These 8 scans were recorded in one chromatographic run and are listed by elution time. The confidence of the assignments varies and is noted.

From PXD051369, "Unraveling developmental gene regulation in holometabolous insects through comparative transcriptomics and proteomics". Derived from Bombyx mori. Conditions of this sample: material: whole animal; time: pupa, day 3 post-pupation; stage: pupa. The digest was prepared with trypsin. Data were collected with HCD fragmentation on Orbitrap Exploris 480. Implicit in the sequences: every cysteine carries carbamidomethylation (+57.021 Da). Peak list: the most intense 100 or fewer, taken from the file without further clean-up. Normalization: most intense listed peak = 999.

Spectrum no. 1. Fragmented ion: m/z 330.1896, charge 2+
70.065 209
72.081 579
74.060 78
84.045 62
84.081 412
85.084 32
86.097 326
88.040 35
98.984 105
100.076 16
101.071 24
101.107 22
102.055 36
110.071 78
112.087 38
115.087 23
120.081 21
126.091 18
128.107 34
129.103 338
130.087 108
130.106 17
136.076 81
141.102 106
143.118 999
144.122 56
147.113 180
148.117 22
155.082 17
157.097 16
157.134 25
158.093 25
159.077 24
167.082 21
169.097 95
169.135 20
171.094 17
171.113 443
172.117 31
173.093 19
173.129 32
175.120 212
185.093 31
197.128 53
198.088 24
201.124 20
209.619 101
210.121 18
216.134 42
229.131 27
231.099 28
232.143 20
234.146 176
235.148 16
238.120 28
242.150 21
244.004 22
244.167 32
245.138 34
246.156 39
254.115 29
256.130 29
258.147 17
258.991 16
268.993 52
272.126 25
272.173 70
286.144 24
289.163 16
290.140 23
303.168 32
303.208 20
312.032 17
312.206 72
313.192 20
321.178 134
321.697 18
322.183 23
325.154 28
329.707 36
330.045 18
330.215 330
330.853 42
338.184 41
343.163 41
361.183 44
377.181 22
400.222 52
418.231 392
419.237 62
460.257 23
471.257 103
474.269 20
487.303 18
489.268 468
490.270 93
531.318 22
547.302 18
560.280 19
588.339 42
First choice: AVAPSSK [probable]
PTMs: none | Elemental formula: C28H50N8O10 | Measured neutral mass: 658.365 Da
Annotated peaks: 143.118 = a2; 72.081 = Imm-V; 489.268 = y5; 171.113 = b2; 84.081 = Imm-K-NH3; 418.231 = y4; 129.103 = y1-H2O; 70.065 = Imm-P; 147.113 = y1; 234.146 = y2; 321.178 = y3; 130.087 = y1-NH3; 141.102 = int AP-CO; 471.257 = y5-H2O; 209.619 = y4++; 169.097 = int AP; 490.270 = y5 13C; 419.237 = y4 13C; 144.122 = a2 13C; 400.222 = y4-H2O; 216.134 = y2-H2O; 588.339 = y6; 343.163 = int APSS; 245.138 = y5++; 85.084 = Imm-K-NH3 13C; 303.168 = y3-H2O; 185.093 = int PS; 172.117 = b2 13C; 256.130 = int APS; 254.115 = int PSS-H2O; 238.120 = int APS-H2O; 272.126 = int PSS; 322.183 = y3 13C; 101.107 = Imm-K; 148.117 = y1 13C; 242.150 = b3; 167.082 = int PS-H2O; 210.121 = y4++ 13C; 130.106 = y1-H2O 13C; 235.148 = y2 13C; 157.097 = int PS-CO

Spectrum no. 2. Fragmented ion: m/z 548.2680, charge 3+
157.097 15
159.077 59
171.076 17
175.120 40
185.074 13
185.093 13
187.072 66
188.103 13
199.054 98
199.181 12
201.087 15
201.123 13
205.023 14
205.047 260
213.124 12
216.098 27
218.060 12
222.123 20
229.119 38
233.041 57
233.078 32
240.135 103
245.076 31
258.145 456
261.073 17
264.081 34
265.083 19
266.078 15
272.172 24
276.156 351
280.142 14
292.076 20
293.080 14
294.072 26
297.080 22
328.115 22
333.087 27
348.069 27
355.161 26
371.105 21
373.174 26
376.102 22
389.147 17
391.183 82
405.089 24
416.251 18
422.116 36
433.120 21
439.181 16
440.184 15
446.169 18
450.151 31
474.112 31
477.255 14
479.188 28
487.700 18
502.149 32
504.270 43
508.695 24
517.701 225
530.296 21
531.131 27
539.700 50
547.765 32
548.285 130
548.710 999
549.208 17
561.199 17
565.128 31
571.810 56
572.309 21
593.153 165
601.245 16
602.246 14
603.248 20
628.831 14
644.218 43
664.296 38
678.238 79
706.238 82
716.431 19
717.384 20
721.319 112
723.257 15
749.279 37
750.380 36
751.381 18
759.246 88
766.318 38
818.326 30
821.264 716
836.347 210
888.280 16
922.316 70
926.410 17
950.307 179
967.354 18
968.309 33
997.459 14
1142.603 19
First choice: DAAENPDDVTKAPTAK [unlikely]
Measured neutral mass: 1641.782 Da
Annotated peaks: 187.072 = b2; 159.077 = a2; 571.810 = y11++; 572.309 = y11++ 13C; 716.431 = y7; 1142.603 = y11; 416.251 = y4; 628.831 = y12++; 201.123 = y2-NH3

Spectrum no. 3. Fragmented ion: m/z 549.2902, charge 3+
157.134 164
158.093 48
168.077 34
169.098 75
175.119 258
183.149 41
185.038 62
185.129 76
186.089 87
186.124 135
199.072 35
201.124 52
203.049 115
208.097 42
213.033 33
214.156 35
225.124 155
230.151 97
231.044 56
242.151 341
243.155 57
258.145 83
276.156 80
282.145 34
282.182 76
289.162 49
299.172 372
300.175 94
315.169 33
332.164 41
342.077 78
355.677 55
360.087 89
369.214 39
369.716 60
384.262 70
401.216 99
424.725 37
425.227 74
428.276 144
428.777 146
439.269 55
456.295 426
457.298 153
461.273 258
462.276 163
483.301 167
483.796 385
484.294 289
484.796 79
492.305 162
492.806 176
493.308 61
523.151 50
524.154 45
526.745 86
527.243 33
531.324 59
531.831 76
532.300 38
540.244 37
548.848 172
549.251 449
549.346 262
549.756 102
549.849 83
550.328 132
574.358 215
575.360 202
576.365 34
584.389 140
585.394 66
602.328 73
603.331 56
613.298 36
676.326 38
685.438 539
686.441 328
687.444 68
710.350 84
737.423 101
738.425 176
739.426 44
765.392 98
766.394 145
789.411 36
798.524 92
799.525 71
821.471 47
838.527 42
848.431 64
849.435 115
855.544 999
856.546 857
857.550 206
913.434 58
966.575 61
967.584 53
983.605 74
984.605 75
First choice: no reliable match
Measured neutral mass: 1644.849 Da

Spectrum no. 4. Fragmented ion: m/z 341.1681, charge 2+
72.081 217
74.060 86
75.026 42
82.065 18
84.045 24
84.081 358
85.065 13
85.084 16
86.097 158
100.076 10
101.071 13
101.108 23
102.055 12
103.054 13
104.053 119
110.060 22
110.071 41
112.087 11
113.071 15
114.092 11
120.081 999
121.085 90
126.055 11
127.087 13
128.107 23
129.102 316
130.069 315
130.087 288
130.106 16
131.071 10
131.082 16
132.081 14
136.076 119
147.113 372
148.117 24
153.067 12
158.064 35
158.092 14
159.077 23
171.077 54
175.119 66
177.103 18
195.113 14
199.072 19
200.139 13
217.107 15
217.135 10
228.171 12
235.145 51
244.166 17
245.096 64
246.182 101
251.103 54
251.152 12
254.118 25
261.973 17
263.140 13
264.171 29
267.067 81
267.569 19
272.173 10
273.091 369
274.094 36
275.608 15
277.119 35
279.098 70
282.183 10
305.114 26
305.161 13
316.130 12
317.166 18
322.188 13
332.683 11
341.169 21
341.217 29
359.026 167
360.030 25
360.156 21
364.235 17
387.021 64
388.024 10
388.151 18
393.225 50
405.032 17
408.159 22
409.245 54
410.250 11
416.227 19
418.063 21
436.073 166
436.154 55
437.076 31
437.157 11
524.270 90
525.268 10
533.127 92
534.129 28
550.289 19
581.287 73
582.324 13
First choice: no reliable match
Measured neutral mass: 680.322 Da

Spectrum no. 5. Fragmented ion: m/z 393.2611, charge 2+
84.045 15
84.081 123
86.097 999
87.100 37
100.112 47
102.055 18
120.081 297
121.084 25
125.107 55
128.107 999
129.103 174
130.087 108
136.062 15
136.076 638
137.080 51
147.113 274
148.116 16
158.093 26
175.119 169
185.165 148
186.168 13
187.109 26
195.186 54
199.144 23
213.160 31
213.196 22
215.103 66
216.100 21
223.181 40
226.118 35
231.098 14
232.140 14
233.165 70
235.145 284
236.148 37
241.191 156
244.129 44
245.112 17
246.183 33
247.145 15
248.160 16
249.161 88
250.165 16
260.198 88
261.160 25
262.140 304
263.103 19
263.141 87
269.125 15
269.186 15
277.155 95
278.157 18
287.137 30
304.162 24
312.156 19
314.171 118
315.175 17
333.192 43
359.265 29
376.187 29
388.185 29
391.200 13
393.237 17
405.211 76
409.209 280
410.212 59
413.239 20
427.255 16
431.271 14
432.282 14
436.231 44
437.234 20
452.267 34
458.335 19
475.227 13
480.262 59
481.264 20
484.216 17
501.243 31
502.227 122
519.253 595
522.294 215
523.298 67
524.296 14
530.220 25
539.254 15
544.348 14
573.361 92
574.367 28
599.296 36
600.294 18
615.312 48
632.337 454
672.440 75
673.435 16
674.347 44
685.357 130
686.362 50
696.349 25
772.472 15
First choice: IVDVVLK [probable]
PTMs: none | Elemental formula: C37H68N8O10 | Species: Bombyx mori | Measured neutral mass: 784.508 Da
Annotated peaks: 86.097 = Imm-L/I; 147.113 = y1; 129.103 = y1-H2O; 185.165 = a2; 84.081 = Imm-K-NH3; 314.171 = int VDV; 130.087 = y1-NH3; 573.361 = y5; 260.198 = y2; 87.100 = Imm-L/I 13C; 213.160 = b2; 359.265 = y3; 574.367 = y5 13C; 413.239 = int VDVV; 458.335 = y4; 315.175 = int VDV 13C; 427.255 = b4; 148.116 = y1 13C; 186.168 = a2 13C

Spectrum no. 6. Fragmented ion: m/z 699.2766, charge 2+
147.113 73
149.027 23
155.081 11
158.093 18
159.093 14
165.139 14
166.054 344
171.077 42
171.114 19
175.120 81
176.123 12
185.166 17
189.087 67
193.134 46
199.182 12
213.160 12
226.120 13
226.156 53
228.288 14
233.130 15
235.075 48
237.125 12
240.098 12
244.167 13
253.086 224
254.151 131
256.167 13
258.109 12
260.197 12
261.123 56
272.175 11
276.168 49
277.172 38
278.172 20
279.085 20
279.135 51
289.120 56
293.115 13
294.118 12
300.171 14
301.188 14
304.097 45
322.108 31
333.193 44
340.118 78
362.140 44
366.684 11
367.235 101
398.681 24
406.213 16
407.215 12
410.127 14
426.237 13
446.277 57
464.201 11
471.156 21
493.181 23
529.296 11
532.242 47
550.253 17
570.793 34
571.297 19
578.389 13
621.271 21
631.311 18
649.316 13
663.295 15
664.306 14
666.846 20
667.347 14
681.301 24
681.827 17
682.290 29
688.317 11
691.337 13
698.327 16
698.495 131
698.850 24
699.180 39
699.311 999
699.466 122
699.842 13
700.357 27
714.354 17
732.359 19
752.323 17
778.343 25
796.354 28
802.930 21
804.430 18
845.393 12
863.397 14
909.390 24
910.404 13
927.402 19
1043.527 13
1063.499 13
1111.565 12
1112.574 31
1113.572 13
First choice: no peptide assigned
Measured neutral mass: 1396.539 Da

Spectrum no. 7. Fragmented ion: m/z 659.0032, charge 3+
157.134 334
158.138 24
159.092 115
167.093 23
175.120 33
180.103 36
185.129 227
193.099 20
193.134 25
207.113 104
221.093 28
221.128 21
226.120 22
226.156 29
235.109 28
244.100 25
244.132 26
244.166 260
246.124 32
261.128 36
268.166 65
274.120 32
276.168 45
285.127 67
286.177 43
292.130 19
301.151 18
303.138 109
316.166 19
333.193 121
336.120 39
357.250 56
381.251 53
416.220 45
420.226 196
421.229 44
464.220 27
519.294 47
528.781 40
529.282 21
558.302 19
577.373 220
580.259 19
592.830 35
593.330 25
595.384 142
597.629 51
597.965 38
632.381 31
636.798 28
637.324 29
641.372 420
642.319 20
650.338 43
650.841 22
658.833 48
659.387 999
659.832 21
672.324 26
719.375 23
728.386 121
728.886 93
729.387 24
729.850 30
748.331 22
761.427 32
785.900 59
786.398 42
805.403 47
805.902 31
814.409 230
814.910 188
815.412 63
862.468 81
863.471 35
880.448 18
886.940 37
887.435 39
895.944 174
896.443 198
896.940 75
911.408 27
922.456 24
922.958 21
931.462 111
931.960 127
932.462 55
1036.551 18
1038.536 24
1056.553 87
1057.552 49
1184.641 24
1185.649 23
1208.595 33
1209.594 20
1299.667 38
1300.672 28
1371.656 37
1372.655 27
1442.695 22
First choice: unidentified
Measured neutral mass: 1973.988 Da

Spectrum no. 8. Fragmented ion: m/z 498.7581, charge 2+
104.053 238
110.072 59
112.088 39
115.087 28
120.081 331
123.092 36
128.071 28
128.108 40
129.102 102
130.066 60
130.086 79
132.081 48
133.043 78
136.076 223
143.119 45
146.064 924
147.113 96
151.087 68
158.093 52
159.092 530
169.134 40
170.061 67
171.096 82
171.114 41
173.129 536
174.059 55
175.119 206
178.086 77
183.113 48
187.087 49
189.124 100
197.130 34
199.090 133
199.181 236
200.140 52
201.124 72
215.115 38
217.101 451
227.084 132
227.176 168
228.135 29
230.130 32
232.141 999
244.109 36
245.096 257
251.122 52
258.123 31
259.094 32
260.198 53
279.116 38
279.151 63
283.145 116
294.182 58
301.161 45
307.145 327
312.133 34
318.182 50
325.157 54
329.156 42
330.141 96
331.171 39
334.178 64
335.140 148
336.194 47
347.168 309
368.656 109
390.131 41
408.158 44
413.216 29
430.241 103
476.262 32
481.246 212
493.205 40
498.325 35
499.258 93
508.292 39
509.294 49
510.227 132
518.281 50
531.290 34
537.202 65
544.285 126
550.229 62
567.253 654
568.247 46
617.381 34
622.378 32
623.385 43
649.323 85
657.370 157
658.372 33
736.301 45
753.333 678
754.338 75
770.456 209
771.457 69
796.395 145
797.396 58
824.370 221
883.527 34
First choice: SLFMEEIK [likely]
Measured neutral mass: 995.502 Da
Annotated peaks: 173.129 = a2; 120.081 = Imm-F; 104.053 = Imm-M; 796.395 = y6; 129.102 = y1-H2O; 147.113 = y1; 649.323 = y5; 130.086 = y1-NH3; 201.124 = b2; 797.396 = y6 13C; 260.198 = y2; 518.281 = y4; 183.113 = b2-H2O